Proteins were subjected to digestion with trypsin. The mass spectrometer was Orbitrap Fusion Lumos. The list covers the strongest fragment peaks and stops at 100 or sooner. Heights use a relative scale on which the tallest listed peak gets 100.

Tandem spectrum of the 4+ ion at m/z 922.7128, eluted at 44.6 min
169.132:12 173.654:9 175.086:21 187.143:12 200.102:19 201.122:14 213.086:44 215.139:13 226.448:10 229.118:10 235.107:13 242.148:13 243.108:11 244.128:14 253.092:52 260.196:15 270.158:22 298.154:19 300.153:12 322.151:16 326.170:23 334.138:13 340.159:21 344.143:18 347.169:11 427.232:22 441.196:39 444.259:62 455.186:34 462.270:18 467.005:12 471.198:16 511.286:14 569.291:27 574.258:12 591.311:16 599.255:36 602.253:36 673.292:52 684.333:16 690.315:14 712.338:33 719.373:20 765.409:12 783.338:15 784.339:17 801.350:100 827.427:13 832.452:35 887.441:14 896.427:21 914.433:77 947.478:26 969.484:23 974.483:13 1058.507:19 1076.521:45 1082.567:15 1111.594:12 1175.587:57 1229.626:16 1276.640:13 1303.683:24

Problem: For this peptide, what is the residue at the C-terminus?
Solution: That is lysine (K).

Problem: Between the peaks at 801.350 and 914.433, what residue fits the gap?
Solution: Subtraction gives 113.083, which matches the residue mass of leucine or isoleucine (L/I) (113.084).

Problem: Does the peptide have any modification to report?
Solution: Yes, the peptide carries oxidation on W29.

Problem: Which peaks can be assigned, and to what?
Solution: int. TL-CO = 187.143; int. AQ = 200.102; int. DI-CO = 201.122; int. PD = 213.086; int. TL = 215.139; int. DI = 229.118; int. QI = 242.148; int. NQ = 243.108; int. DK = 244.128; int. HD = 253.092; y2 = 260.196; int. LAD = 300.153; b3-H2O = 322.151; int. IPD = 326.170; int. DFA = 334.138; b3 = 340.159; int. DID = 344.143; int. FAQ = 347.169; int. PDID = 441.196; y3-H2O = 444.259; b4 = 455.186; y3 = 462.270; int. HDFA = 471.198; int. PDIDK = 569.291; a5 = 574.258; y4 = 591.311; b5 = 602.253; b6 = 673.292; y5 = 719.373; b7-H2O = 783.338; b7 = 801.350; y6 = 832.452; b8-H2O = 896.427; b8 = 914.433; y7 = 947.478; y8-H2O = 1058.507; y8 = 1076.521; y9 = 1175.587; y10 = 1303.683

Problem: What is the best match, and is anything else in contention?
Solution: TTHDFAQIPDIDKTLADLFNQKVEDIQEW[+15.9949]LK, 90%

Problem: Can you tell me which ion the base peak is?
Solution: m/z 801.350 is identified as b7, representing the first 7 residues (TTHDFAQ), charge 1+.

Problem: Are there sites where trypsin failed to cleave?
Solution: Number missed: 2, directly after K13 and K22.